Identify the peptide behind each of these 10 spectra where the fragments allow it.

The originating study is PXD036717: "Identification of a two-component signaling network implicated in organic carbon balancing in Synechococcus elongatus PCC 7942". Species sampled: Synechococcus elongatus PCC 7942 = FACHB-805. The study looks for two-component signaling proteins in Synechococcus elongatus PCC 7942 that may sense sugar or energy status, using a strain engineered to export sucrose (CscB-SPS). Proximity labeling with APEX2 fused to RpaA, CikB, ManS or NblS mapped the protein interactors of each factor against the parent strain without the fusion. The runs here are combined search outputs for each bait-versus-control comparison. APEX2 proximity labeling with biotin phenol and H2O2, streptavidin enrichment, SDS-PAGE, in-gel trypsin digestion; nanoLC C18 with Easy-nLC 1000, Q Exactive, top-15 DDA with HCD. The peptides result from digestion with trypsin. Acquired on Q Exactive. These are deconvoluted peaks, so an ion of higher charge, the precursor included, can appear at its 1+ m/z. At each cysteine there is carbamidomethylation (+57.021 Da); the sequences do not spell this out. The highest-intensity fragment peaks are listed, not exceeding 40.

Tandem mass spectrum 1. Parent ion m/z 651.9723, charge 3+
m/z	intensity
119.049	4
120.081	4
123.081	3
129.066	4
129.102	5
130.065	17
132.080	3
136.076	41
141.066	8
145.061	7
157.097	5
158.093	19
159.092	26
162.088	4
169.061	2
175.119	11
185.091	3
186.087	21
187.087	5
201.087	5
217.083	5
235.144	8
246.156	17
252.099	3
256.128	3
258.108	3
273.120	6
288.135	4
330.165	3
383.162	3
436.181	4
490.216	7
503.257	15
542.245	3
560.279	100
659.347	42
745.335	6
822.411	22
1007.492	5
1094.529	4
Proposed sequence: unknown

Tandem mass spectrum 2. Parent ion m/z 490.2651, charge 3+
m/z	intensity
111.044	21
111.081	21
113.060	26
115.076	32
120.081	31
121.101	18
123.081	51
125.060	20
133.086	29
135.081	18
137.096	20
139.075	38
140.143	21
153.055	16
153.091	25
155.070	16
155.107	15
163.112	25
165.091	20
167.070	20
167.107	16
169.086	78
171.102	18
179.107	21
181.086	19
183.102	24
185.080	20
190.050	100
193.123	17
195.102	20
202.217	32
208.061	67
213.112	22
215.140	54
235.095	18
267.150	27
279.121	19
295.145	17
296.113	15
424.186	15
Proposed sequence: no reliable match

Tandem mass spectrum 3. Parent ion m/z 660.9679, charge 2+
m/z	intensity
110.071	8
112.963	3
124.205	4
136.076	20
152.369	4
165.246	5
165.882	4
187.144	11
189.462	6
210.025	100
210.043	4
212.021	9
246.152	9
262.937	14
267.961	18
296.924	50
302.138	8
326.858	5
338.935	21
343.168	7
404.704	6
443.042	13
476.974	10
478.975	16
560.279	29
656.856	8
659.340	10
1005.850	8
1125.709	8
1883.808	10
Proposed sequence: unidentified

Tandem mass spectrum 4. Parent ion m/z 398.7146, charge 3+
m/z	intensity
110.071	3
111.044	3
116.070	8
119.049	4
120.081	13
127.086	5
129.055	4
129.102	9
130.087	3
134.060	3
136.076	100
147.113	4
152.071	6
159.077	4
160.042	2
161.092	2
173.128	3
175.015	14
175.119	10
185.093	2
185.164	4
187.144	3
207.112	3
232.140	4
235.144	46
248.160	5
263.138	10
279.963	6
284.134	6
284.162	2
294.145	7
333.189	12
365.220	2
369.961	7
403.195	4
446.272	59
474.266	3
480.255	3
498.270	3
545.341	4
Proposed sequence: no peptide assigned

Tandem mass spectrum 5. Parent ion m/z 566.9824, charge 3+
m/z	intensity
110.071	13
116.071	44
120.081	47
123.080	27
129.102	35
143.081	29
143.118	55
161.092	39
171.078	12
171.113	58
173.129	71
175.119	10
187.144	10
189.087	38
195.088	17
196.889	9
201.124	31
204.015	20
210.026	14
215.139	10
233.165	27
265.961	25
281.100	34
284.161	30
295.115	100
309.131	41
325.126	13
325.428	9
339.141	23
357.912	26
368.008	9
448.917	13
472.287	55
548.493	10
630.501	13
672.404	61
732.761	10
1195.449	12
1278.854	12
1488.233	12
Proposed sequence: unknown

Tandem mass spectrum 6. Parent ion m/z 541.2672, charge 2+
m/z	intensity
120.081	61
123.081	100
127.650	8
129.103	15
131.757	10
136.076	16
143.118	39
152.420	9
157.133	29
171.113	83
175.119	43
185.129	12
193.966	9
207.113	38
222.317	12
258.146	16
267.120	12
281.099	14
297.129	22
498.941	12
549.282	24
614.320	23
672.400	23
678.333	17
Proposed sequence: unknown

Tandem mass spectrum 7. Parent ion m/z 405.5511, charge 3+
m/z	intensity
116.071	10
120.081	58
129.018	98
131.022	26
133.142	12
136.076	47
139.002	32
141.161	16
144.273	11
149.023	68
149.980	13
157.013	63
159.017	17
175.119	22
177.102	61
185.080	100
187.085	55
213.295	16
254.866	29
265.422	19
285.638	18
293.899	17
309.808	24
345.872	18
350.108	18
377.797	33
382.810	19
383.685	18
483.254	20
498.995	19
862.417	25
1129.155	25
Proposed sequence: unassigned

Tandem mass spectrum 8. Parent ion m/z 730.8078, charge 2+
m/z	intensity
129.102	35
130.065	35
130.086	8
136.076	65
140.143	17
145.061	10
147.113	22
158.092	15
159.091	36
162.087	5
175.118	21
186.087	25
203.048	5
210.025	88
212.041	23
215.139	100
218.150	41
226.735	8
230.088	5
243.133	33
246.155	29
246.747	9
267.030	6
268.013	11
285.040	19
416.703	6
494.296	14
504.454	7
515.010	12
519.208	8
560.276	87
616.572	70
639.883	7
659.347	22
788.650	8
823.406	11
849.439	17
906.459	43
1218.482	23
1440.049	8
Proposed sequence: unknown

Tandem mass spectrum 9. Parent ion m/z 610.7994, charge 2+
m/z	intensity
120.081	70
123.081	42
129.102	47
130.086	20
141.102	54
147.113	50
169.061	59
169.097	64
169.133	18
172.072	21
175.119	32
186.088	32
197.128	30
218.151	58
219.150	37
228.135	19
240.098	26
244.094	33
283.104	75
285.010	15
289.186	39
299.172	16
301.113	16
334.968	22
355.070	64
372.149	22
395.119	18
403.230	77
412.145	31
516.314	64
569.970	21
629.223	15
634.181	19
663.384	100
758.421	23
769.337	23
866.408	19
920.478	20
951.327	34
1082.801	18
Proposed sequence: no reliable match

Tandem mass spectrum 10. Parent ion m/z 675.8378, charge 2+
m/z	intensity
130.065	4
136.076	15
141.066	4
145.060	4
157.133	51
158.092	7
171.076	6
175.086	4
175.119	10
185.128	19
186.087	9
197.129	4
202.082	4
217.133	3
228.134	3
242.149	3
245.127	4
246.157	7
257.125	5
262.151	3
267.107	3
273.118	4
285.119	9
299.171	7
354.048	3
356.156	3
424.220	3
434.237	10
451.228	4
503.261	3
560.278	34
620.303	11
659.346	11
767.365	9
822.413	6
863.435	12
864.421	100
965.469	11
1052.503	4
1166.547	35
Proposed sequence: none found